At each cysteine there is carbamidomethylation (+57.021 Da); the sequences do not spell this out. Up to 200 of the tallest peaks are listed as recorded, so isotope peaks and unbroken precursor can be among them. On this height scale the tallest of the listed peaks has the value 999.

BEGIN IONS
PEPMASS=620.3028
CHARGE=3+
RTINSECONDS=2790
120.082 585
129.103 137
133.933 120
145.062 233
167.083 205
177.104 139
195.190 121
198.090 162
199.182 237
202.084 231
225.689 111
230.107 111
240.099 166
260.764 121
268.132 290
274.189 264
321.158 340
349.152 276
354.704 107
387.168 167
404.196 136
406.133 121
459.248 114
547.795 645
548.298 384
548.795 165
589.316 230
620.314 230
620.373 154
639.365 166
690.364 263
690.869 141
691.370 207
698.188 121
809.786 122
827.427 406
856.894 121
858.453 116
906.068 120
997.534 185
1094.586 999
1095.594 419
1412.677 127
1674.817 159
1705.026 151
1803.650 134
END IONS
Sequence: SGGFMPSTPGIGMHVEVR, 0.99
Formula: C80H127N23O24S2
Monoisotopic mass: 1857.8866 Da
Mass error: -0.0 ppm
Organism: Trichoplusia ni
Order not shown by the fragments: S1-G2, P6-T8, G10-I11, G12-M13, H14-E16, V17-R18
What each peak is: 120.082 -> Imm-F, 145.062 -> b2, 202.084 -> b3, 274.189 -> y2, 321.158 -> a4, 349.152 -> b4, 547.795 -> y10²⁺, 548.298 -> y10²⁺ iso1, 548.795 -> y10²⁺ iso2, 589.316 -> y11-H2O²⁺, 639.365 -> y5, 690.364 -> y13²⁺, 690.869 -> y13²⁺ iso1, 691.370 -> y13²⁺ iso2, 827.427 -> y7, 997.534 -> y9, 1094.586 -> y10, 1095.594 -> y10 iso1

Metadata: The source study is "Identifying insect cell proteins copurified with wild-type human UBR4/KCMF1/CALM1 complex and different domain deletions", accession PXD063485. Sample source (organism): Trichoplusia ni. Complexes overexpressed in High Five cells, purified by HisTrap and size-exclusion chromatography; in-solution urea denaturation, DTT/IAA, digestion with trypsin, LysC or AspN (semi-specific N-terminal search); Orbitrap Exploris 480. Protease used: trypsin. Acquisition: HCD on Orbitrap Exploris 480.